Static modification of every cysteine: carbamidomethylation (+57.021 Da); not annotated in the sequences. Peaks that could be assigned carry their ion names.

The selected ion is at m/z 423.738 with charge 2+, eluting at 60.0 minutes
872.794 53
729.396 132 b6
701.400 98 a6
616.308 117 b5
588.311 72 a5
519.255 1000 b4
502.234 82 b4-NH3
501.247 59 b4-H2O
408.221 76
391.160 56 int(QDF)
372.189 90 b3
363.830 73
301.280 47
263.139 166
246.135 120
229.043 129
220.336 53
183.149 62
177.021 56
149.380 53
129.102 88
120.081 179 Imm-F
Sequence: KQDFPLV (confidence 0.98)
Modifications: none | Monoisotopic mass: 845.4647 Da | Bond coverage: 4 of 6 | Source protein: V-type proton ATPase subunit E 1 (ATP6V1E1, P36543) | Organism: Homo sapiens | Observed mass: 845.461 Da

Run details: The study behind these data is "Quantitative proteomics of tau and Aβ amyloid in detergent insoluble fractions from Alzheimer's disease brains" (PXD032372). The specimen is from Homo sapiens. Sample conditions: material: frontal cortex; clinical group: Alzheimer's disease. Proteins were subjected to digestion with Lys-N. How were the spectra acquired? On Orbitrap Eclipse, using HCD.